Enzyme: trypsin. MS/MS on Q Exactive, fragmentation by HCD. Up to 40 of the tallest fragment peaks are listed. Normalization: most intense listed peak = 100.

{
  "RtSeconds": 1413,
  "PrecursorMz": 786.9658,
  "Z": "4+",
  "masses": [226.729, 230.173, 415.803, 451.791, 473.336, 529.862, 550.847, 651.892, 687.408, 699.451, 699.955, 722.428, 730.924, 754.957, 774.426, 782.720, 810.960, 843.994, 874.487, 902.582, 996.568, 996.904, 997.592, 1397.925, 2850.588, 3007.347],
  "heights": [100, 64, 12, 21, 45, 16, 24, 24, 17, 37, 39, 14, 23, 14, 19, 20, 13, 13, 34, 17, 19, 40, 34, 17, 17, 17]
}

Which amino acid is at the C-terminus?
K = lysine.

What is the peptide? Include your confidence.
(+229.16)-ESVK(+229.16)PTMAASSAEPIEVEK(+229.16)PK(+229.16)
Posterior probability: 0.99
Alternative assignments: none close

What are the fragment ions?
{"473.336": "y2", "415.803": "y3²⁺", "529.862": "y5²⁺", "699.451": "y8²⁺", "902.582": "b4", "451.791": "b4²⁺", "550.847": "b6²⁺", "651.892": "b8²⁺", "687.408": "b9²⁺", "730.924": "b10²⁺", "774.426": "b11²⁺", "874.487": "b13²⁺", "754.957": "y9-H2O²⁺", "782.720": "precursor-NH3⁴⁺", "230.173": "tag ion", "699.955": "y8²⁺ iso1"}

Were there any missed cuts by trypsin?
Zero missed sites.

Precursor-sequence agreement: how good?
m/z (calc) = 786.9554; error = +13.3 ppm.

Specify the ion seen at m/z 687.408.
The signal at m/z 687.408 corresponds to b9²⁺, namely the first 9 residues (ESVKPTMAA), charge 2+.

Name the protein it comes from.
(thale cress) hypothetical protein (AXX17_At5g52350, A0A178UNA0), residues 103 to 123.